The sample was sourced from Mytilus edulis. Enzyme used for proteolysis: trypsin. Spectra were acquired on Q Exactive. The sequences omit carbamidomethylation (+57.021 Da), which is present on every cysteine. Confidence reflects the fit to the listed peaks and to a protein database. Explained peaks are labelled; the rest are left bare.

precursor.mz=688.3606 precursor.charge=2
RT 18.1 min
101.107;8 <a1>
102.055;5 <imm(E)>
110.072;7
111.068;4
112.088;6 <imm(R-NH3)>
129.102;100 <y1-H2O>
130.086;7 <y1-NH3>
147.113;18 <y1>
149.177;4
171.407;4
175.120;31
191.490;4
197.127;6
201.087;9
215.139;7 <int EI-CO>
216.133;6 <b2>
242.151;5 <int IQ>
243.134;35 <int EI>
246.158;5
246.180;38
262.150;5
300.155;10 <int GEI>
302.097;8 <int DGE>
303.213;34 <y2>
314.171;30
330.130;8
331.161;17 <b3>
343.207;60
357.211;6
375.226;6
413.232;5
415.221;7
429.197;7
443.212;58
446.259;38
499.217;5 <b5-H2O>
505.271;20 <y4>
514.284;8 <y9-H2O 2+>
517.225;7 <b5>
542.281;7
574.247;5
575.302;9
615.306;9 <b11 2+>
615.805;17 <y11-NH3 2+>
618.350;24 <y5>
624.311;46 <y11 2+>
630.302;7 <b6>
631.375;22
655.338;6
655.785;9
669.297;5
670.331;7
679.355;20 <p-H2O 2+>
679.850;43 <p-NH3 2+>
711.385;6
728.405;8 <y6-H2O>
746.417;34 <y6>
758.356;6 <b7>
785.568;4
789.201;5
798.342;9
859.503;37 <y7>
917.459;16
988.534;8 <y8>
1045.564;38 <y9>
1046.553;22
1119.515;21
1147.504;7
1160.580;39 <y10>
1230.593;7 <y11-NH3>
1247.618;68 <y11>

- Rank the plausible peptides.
  #1 KSDGEIQISDRK | secure, 99%

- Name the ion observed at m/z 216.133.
  m/z 216.133 is identified as b2, representing the first 2 residues (KS), charge 1+.

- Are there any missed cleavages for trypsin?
  2 skipped, after K1 and R11.

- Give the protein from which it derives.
  Translocation protein SEC62 (MEDL_47116, A0A8S3U0C8), residues 173 to 184.

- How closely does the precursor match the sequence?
  The calculated m/z comes out at 688.3624, for an error of -2.7 ppm.